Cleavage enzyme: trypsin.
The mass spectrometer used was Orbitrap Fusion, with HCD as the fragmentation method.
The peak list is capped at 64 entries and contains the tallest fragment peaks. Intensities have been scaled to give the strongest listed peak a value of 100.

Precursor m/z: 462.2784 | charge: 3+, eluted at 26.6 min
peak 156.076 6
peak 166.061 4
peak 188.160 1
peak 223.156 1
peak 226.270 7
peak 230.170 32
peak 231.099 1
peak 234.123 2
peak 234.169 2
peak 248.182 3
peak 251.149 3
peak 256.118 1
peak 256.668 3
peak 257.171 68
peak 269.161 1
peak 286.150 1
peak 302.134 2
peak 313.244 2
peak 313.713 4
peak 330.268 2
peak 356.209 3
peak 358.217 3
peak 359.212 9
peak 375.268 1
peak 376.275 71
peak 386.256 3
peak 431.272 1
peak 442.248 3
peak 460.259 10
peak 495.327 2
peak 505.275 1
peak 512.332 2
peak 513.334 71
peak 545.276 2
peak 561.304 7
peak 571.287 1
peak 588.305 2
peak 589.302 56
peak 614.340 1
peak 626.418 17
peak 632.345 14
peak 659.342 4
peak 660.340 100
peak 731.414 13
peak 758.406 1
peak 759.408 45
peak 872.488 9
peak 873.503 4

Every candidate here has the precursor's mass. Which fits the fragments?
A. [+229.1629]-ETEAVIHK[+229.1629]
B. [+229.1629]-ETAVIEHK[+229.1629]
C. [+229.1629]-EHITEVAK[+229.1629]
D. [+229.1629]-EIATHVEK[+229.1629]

Choice A, [+229.1629]-ETEAVIHK[+229.1629]. How many b and y ions match? 12 for A, 7 for B, 3 for C and 3 for D.

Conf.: 0.99
Fragment annotation: y1 = 376.28, y2 = 513.33, y2++ = 257.17, y3 = 626.42, y3++ = 313.71, b1 = 359.21, b2 = 460.26, b3 = 589.30, b4 = 660.34, b5 = 759.41, b6 = 872.49, b7++ = 505.28, y2-H2O = 495.33, b2-H2O = 442.25, b3-H2O = 571.29, a3 = 561.30, a4 = 632.35, a5 = 731.41, int. IH-CO = 223.16, int. TE = 231.10, int. IH = 251.15, int. TEA = 302.13, whole tag = 230.17